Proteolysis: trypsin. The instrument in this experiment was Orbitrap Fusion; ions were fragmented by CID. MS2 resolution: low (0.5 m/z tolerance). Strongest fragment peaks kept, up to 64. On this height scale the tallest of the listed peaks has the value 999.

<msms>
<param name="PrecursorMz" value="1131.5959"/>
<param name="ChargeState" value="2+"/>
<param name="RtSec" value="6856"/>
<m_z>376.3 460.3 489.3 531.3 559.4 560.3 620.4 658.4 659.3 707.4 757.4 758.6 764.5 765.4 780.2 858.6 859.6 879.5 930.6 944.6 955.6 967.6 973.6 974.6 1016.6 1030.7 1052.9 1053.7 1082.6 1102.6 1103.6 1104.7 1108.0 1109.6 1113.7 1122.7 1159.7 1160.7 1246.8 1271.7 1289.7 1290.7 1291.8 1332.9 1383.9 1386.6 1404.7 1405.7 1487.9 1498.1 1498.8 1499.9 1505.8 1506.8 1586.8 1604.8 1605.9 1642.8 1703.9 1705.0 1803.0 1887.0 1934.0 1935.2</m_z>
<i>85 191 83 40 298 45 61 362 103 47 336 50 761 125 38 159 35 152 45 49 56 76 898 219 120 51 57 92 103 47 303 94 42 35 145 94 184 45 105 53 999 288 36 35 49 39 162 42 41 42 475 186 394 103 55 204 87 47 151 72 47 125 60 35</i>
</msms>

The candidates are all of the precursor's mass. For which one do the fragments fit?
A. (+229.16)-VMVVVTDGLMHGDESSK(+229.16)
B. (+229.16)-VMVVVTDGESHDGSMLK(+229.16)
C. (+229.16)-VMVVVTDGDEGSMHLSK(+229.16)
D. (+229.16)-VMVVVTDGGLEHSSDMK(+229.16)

Option: B; peptide: (+229.16)-VMVVVTDGESHDGSMLK(+229.16).

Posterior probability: 99%
Labelled peaks: 376.3 = y1, 460.3 = b2, 489.3 = y2, 531.3 = a3, 559.4 = b3, 560.3 = b3 M+1, 620.4 = y3, 658.4 = b4, 659.3 = b4 M+1, 707.4 = y4, 757.4 = b5, 758.6 = b5 M+1, 764.5 = y5, 765.4 = y5 M+1, 858.6 = b6, 859.6 = b6 M+1, 879.5 = y6, 955.6 = b7-H2O, 967.6 = y16++, 973.6 = b7, 974.6 = b7 M+1, 1016.6 = y7, 1030.7 = b8, 1103.6 = y8, 1104.7 = y8 M+1, 1122.7 = parent-H2O++, 1159.7 = b9, 1160.7 = b9 M+1, 1246.8 = b10, 1271.7 = y10-H2O, 1289.7 = y10, 1290.7 = y10 M+1, 1383.9 = b11, 1386.6 = y11-H2O, 1404.7 = y11, 1405.7 = y11 M+1, 1487.9 = y12-H2O, 1498.8 = b12, 1499.9 = b12 M+1, 1505.8 = y12, 1506.8 = y12 M+1, 1586.8 = y13-H2O, 1604.8 = y13, 1605.9 = y13 M+1, 1642.8 = b14, 1703.9 = y14, 1705.0 = y14 M+1, 1803.0 = y15, 1887.0 = b16, 1934.0 = y16